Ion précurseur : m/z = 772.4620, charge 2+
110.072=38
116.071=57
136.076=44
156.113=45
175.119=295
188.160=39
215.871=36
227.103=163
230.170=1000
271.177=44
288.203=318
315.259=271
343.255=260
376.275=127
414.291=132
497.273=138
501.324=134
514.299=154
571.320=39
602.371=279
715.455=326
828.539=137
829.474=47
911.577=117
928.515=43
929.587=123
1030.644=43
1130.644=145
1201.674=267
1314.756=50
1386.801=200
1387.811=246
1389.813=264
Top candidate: [TMT6plex]-IASTILTTPELR, probability 99%
Formula: C66[13C]4H123N16[15N]O21 | Monoisotopic mass: 1542.9184 Da | Matched intensity: 78% | Bonds covered: 10 of 11 | Species: Danio rerio | Neutral mass: 1542.909 Da
Explained peaks:
  175.119 y1
  288.203 y2
  514.299 y4
  829.474 y7
  1130.644 y10
  1201.674 y11
  343.255 b1
  414.291 b2
  501.324 b3
  602.371 b4
  715.455 b5
  828.539 b6
  929.587 b7
  1030.644 b8
  271.177 y2-NH3
  497.273 y4-NH3
  911.577 b7-H2O
  315.259 a1
  227.103 internal PE
  230.170 cleaved tag

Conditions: Origin (species): Danio rerio. Sample details: material: testis; time: 21 days exposure. For digestion, trypsin was used. The mass spectrometer used for acquisition was Q Exactive.